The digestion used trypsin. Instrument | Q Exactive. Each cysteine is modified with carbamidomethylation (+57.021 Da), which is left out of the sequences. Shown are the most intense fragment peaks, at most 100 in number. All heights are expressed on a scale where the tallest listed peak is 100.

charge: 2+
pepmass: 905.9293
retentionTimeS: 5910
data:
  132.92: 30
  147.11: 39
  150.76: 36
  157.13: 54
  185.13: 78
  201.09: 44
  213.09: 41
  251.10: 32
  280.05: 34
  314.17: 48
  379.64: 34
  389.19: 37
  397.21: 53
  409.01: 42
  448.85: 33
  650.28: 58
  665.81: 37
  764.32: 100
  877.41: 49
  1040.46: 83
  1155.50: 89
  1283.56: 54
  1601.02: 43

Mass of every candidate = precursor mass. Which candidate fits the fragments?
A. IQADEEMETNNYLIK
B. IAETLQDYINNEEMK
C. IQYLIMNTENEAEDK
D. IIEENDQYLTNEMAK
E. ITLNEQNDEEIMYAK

IAETLQDYINNEEMK, labeled B. Match counts for b and y ions: 1 for A, 9 for B, 1 for C, 1 for D and 1 for E.

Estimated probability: 99%
Labelled peaks: 147.11: y1; 157.13: a2; 185.13: b2; 201.09: internal AE; 314.17: b3; 389.19: y3-H2O; 397.21: b4-H2O; 650.28: y5; 764.32: y6; 877.41: y7; 1040.46: y8; 1155.50: y9; 1283.56: y10